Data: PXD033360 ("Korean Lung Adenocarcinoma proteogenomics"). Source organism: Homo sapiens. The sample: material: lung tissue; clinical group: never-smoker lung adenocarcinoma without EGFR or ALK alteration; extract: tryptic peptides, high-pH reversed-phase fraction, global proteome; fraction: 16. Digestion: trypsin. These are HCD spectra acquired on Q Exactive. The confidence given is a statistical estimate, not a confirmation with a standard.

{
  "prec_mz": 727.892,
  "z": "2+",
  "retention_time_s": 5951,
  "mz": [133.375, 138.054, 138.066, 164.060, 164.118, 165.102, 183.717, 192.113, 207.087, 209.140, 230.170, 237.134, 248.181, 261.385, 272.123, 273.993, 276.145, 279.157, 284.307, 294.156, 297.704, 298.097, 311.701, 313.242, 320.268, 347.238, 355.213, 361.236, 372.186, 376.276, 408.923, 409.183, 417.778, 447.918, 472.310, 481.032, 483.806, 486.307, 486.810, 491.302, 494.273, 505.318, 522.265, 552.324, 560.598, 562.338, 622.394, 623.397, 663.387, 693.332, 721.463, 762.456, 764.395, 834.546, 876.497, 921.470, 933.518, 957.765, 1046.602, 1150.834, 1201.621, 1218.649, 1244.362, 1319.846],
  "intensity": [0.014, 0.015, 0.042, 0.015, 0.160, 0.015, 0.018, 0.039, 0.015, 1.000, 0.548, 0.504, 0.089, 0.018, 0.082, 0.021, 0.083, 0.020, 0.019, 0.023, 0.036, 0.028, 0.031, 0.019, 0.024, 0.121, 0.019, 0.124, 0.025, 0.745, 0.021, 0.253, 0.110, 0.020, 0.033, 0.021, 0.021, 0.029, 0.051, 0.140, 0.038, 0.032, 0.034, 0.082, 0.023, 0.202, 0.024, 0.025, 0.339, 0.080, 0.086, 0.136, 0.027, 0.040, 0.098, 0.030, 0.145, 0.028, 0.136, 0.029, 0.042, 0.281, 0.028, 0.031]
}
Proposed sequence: HVGDLGNVTADK(tmt)
Probability: 0.99
Mods: a TMT 6/10/11-plex tag on K12
Calculated mass: 1453.7728 Da
Share of listed intensity explained: 74%
Cleavages seen: 10 of 11
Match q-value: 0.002
Species: Homo sapiens
Precursor neutral mass: 1453.769 Da
Stretches of unproven order: H1-V2
Assignments: 209.140 a(2); 230.170 cleaved tag; 237.134 b(2); 272.123 internal VGD; 276.145 b(3)-H2O; 294.156 b(3); 372.186 internal GNVT; 376.276 y(1); 409.183 b(4); 491.302 y(2); 494.273 a(5); 522.265 b(5); 562.338 y(3); 663.387 y(4); 693.332 b(7); 762.456 y(5); 876.497 y(6); 933.518 y(7); 1046.602 y(8); 1201.621 y(10)-NH3; 1218.649 y(10)